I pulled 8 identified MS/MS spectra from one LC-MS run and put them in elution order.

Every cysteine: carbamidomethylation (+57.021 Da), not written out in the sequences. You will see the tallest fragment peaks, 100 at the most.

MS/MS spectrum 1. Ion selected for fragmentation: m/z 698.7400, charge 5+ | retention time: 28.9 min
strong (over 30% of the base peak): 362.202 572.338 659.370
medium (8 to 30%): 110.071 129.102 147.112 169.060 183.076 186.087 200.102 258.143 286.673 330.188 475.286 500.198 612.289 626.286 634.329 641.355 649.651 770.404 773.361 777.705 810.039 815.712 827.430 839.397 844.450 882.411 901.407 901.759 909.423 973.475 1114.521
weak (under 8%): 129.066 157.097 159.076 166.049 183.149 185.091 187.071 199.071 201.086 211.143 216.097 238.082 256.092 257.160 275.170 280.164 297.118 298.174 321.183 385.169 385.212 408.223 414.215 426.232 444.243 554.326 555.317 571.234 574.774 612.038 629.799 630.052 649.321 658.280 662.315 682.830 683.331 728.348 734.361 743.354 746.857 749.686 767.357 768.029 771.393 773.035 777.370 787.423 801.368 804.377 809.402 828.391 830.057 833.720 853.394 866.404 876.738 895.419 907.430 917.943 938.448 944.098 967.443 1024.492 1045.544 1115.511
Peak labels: 147.11: y1 | 275.17: y2 | 362.20: y3 | 475.29: y4 | 572.34: y5 | 286.67: y5(2+) | 659.37: y6 | 330.19: y6(2+) | 787.42: y7 | 844.45: y8 | 901.76: y26(3+) | 200.10: b2 | 658.28: b6 | 901.41: b8 | 626.29: b12(2+) | 682.83: b13(2+) | 746.86: b14(2+) | 909.42: b17(2+) | 973.48: b18(2+) | 649.32: b18(3+) | 734.36: b21(3+) | 777.37: b22(3+) | 815.71: b23(3+) | 839.40: b24(3+) | 882.41: b25(3+) | 944.10: b27(3+) | 129.10: y1-H2O | 257.16: y2-H2O | 258.14: y2-NH3 | 554.33: y5-H2O | 555.32: y5-NH3 | 641.36: y6-H2O | 321.18: y6-H2O(2+) | 770.40: y7-NH3 | 385.21: y7-H2O(2+) | 827.43: y8-NH3 | 414.22: y8-NH3(2+) | 183.08: b2-NH3 | 157.10: PS-CO internal | 159.08: SA internal | 183.15: PL-CO internal | 185.09: PS internal | 186.09: GQ internal | 187.07: DA internal | 201.09: AE internal | 211.14: PL internal | 216.10: NT internal | 280.16: SPL-H2O internal | 298.17: SPL internal | 385.17: PSAE internal | 426.23: QSPL internal | 500.20: PSAED internal | 571.23: PSAEDA internal | 110.07: imm H | 649.65: b18(3+)+i | 683.33: b13(2+)+i | 777.71: b22(3+)+i
Rank 1: AQQNTDKDAAAHLQTSHKPSAEDAEGQSPLSQK isolated at M+1, probability 0.90
Modified residues: none
Matched intensity: 74%
Backbone bonds with an ion: 21 of 32
Species: Homo sapiens
Neutral mass: 3488.664 Da (M+1 peak)

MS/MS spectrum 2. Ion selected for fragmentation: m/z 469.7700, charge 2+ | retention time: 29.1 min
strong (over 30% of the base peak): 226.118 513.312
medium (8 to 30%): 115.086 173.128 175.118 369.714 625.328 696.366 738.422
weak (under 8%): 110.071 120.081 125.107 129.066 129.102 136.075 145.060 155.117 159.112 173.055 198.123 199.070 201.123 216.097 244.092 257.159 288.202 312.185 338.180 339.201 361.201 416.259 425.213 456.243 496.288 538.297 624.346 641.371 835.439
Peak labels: 175.12: y1 | 288.20: y2 | 416.26: y3 | 513.31: y4 | 257.16: y4(2+) | 641.37: y5 | 738.42: y6 | 369.71: y6(2+) | 201.12: b2 | 496.29: y4-NH3 | 624.35: y5-NH3 | 361.20: y6-NH3(2+) | 173.13: a2 | 198.12: PQ-CO internal | 226.12: PQ internal | 339.20: PQI internal
Rank 1: LSPQPQIR, probability 0.90
Modified residues: none
Error: -9.7 ppm
Matched intensity: 73%
Backbone bonds with an ion: 6 of 7
Species: Homo sapiens
Neutral mass: 937.525 Da

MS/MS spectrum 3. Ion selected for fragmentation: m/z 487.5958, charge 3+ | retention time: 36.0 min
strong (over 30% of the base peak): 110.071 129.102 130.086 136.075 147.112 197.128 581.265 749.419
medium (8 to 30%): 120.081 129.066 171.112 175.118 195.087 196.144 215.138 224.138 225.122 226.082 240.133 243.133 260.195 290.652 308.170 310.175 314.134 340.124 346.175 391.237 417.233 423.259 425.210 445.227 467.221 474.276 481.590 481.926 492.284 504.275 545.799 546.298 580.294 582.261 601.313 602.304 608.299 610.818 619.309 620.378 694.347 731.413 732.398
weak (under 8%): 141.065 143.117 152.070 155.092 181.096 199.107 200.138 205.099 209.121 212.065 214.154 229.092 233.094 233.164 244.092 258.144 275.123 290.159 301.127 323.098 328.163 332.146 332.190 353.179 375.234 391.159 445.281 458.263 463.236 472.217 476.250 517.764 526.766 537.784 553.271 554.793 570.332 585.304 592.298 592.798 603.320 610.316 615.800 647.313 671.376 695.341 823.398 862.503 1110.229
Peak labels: 147.11: y1 | 260.20: y2 | 391.24: y3 | 492.28: y4 | 620.38: y5 | 749.42: y6 | 862.50: y7 | 545.80: y9(2+) | 610.32: y10(2+) | 129.10: y1-H2O | 130.09: y1-NH3 | 474.28: y4-H2O | 731.41: y6-H2O | 732.40: y6-NH3 | 601.31: y10-H2O(2+) | 224.14: b2-H2O | 225.12: b2-NH3 | 353.18: b3-H2O | 467.22: b4-H2O | 581.27: b5-H2O | 694.35: b6-H2O | 823.40: b7-H2O | 476.25: b8-H2O(2+) | 526.77: b9-H2O(2+) | 214.15: a2 | 481.59: p-H2O(3+) | 205.10: TM-CO internal | 215.14: LE-CO internal | 226.08: EN-H2O internal | 229.09: NN internal | 233.09: TM internal | 240.13: EK-H2O internal | 243.13: LE internal | 244.09: EN internal | 258.14: EK internal | 346.18: TMI internal | 481.93: p-H2O(3+)+i | 546.30: y9(2+)+i
Rank 1: QLENNIEKTMIK, probability 0.99
Modified residues: none
Error: -3.3 ppm
Matched intensity: 52%
Backbone bonds with an ion: 9 of 11
Species: Homo sapiens
Neutral mass: 1459.766 Da

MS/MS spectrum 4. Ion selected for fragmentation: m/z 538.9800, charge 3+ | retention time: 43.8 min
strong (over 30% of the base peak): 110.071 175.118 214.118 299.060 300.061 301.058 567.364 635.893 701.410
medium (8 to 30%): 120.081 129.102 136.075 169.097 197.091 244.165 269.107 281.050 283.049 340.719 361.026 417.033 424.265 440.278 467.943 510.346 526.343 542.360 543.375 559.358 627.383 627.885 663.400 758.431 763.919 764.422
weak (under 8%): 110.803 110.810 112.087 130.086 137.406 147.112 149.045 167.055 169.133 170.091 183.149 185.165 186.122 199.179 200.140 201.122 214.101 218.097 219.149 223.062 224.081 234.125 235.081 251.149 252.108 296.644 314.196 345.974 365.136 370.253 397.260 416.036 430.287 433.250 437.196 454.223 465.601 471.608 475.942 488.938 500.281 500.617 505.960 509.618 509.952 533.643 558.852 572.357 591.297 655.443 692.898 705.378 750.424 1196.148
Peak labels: 175.12: y1 | 430.29: y3 | 543.38: y4 | 340.72: y5(2+) | 397.26: y6(2+) | 510.35: y8(2+) | 567.36: y9(2+) | 635.89: y10(2+) | 424.27: y10(3+) | 701.41: y11(2+) | 467.94: y11(3+) | 758.43: y12(2+) | 505.96: y12(3+) | 214.12: b2 | 314.20: y2-NH3 | 526.34: y4-NH3 | 663.40: y5-NH3 | 558.85: y9-NH3(2+) | 627.38: y10-NH3(2+) | 692.90: y11-NH3(2+) | 197.09: b2-NH3 | 186.12: a2 | 251.15: IH internal | 252.11: HN internal | 269.11: MH internal | 110.07: imm H | 112.09: imm R-NH3 | 559.36: y9-NH3(2+)+i
Rank 1: VNMHNLLIHLVRR, probability 0.99
Modified residues: none
Error: -7.3 ppm
Matched intensity: 50%
Backbone bonds with an ion: 10 of 12
Species: Homo sapiens
Neutral mass: 1613.918 Da

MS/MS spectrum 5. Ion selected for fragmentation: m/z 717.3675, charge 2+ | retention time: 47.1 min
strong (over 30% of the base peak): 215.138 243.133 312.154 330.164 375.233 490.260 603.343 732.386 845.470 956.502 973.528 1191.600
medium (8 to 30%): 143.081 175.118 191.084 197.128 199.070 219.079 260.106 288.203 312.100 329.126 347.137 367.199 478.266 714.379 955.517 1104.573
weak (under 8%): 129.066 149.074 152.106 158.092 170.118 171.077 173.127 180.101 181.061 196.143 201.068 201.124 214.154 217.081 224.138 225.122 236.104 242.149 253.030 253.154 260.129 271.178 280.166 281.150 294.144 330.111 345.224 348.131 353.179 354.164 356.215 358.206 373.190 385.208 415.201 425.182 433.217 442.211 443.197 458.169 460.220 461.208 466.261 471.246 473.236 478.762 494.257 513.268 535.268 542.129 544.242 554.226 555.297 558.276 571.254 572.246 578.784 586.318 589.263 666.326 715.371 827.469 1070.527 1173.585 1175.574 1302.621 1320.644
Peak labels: 175.12: y1 | 288.20: y2 | 375.23: y3 | 490.26: y4 | 603.34: y5 | 732.39: y6 | 845.47: y7 | 973.53: y8 | 1104.57: y9 | 1191.60: y10 | 1320.64: y11 | 243.13: b2 | 330.16: b3 | 461.21: b4 | 589.26: b5 | 158.09: y1-NH3 | 271.18: y2-NH3 | 358.21: y3-NH3 | 473.24: y4-NH3 | 586.32: y5-NH3 | 714.38: y6-H2O | 955.52: y8-H2O | 956.50: y8-NH3 | 478.27: y8-H2O(2+) | 1173.59: y10-H2O | 1302.62: y11-H2O | 225.12: b2-H2O | 312.15: b3-H2O | 443.20: b4-H2O | 571.25: b5-H2O | 215.14: a2 | 173.13: SL-CO internal | 191.08: SM-CO internal | 199.07: ES-H2O internal | 201.07: SM-H2O internal | 201.12: SL internal | 214.15: QL-CO internal | 217.08: ES internal | 219.08: SM internal | 242.15: QL internal | 260.11: MQ internal | 329.13: SMQ-H2O internal | 347.14: SMQ internal | 356.22: LEL internal | 373.19: MQL internal | 460.22: SMQL internal | 471.25: LELD internal
Rank 1: LESMQLELDSLR, probability 0.99
Modified residues: none
Error: -1.9 ppm
Matched intensity: 86%
Backbone bonds with an ion: 11 of 11
Species: Homo sapiens
Neutral mass: 1432.720 Da

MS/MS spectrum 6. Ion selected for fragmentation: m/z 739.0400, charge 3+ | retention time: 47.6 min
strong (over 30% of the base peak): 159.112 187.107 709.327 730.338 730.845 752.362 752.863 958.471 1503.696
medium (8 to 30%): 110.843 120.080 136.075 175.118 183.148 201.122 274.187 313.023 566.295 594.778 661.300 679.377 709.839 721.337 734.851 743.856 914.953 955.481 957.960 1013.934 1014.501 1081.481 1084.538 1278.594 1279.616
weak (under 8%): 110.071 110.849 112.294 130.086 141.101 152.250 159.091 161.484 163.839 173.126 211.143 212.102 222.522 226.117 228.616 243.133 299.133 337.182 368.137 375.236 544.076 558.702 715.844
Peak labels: 175.12: y1 | 274.19: y2 | 566.30: y4 | 679.38: y5 | 955.48: y7 | 1084.54: y8 | 1278.59: y10 | 1503.70: y12 | 752.36: y12(2+) | 957.96: y17(2+) | 1014.50: y18(2+) | 187.11: b2 | 743.86: y12-NH3(2+) | 159.11: a2 | 173.13: LS-CO internal | 183.15: PL-CO internal | 201.12: LS internal | 211.14: PL internal | 212.10: GGP internal | 226.12: PQ internal | 243.13: EL internal | 299.13: SGGP internal | 110.07: imm H | 120.08: imm F | 136.08: imm Y | 752.86: y12(2+)+i
Rank 1: SVLSGGPLPQGHEFELYEVR isolated at M+1, probability 0.90
Modified residues: none
Matched intensity: 63%
Backbone bonds with an ion: 10 of 19
Species: Homo sapiens
Neutral mass: 2214.098 Da (M+1 peak)

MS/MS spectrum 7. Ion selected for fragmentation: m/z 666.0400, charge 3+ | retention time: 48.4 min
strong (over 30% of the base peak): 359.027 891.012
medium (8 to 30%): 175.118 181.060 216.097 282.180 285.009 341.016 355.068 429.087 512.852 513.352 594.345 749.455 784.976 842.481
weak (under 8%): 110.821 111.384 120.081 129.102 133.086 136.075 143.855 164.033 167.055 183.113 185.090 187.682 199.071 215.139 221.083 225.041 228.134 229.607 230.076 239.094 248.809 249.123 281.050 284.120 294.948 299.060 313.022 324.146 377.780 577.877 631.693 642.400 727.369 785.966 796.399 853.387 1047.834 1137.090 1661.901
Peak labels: 175.12: y1 | 512.85: y8(2+) | 749.46: y12(2+) | 784.98: y13(2+) | 842.48: y14(2+) | 891.01: y15(2+) | 594.35: y15(3+) | 216.10: b2 | 199.07: b2-NH3 | 284.12: PDA internal | 513.35: y8(2+)+i
Rank 1: SQPDASKEELRLLQIIR, probability 0.90
Modified residues: none
Error: -6.6 ppm
Matched intensity: 35%
Backbone bonds with an ion: 6 of 16
Species: Homo sapiens
Neutral mass: 1995.098 Da

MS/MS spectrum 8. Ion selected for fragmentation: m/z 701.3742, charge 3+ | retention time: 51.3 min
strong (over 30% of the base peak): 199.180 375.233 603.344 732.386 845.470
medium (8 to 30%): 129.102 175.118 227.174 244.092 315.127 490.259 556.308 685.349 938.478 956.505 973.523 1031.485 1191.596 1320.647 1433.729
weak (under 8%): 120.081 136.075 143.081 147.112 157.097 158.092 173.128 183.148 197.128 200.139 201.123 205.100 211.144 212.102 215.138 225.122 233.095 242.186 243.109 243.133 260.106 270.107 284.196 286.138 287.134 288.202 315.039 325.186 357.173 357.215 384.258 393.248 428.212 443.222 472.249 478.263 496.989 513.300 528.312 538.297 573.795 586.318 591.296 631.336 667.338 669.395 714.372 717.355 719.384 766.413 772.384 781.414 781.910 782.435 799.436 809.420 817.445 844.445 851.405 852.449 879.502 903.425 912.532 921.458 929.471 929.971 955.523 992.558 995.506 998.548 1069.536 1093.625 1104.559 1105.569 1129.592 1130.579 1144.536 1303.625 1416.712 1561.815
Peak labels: 175.12: y1 | 288.20: y2 | 375.23: y3 | 490.26: y4 | 603.34: y5 | 732.39: y6 | 845.47: y7 | 973.52: y8 | 1104.56: y9 | 1191.60: y10 | 1320.65: y11 | 1433.73: y12 | 717.36: y12(2+) | 1561.82: y13 | 781.41: y13(2+) | 669.40: b5 | 998.55: b8 | 1129.59: b9 | 158.09: y1-NH3 | 472.25: y4-H2O | 586.32: y5-NH3 | 714.37: y6-H2O | 955.52: y8-H2O | 956.51: y8-NH3 | 478.26: y8-H2O(2+) | 1303.63: y11-NH3 | 1416.71: y12-NH3 | 173.13: SL-CO internal | 201.12: SL internal | 215.14: LE-CO internal | 225.12: LE-H2O internal | 242.19: KL internal | 243.13: LE internal | 260.11: MQ internal | 1105.57: y9+i
Rank 1: [Carbamyl]-RRGQKLESMQLELDSLR, probability 0.99
Modified residues: carbamylation on the N-terminus
Error: -2.6 ppm
Matched intensity: 50%
Backbone bonds with an ion: 13 of 16
Species: Homo sapiens
Neutral mass: 2101.101 Da

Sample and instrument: The biological source of the sample is Homo sapiens. For digestion, trypsin was used. Note that fragmentation was by HCD.